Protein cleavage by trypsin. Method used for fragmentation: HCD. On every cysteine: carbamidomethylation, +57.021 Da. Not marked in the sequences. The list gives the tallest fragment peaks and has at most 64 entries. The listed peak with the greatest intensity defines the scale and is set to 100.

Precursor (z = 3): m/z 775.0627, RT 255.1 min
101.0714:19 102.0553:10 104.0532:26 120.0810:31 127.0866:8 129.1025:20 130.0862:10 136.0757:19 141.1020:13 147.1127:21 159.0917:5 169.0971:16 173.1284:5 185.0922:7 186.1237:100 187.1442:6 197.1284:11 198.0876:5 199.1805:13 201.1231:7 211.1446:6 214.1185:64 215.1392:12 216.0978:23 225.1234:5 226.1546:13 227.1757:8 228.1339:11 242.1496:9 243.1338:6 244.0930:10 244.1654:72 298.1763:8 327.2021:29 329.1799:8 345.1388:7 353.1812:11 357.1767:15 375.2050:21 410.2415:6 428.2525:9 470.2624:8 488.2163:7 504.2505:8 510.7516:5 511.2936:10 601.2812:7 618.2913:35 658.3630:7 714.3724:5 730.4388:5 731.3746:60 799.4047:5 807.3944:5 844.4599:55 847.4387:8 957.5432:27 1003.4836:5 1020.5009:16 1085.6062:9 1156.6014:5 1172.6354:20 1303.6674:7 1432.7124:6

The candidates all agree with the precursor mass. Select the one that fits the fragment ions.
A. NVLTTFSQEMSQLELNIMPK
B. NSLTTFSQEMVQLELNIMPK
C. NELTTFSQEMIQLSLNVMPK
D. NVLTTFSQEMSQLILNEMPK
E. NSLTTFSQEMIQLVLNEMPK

Answer D: NVLTTFSQEMSQLILNEMPK.

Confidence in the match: 99%
Peak labels: [(147.1127, "y1"), (244.1654, "y2"), (375.2050, "y3"), (504.2505, "y4"), (618.2913, "y5"), (731.3746, "y6"), (844.4599, "y7"), (957.5432, "y8"), (1085.6062, "y9"), (1172.6354, "y10"), (1303.6674, "y11"), (1432.7124, "y12"), (214.1185, "b2"), (327.2021, "b3"), (428.2525, "b4"), (1020.5009, "b9"), (129.1025, "y1-H2O"), (130.0862, "y1-NH3"), (226.1546, "y2-H2O"), (410.2415, "b4-H2O"), (186.1237, "a2"), (187.1442, "int(LT-CO)"), (197.1284, "int(LT-H2O)"), (198.0876, "int(SQ-H2O)"), (199.1805, "int(LI-CO)"), (215.1392, "int(LT)"), (216.0978, "int(SQ)"), (227.1757, "int(LI)"), (228.1339, "int(LN)"), (242.1496, "int(QL)"), (244.0930, "int(NE)"), (329.1799, "int(SQL)"), (345.1388, "int(SQE)"), (357.1767, "int(LNE)"), (470.2624, "int(ILNE)"), (488.2163, "int(LNEM)"), (101.0714, "imm(Q)"), (102.0553, "imm(E)"), (104.0532, "imm(M)"), (120.0810, "imm(F)")]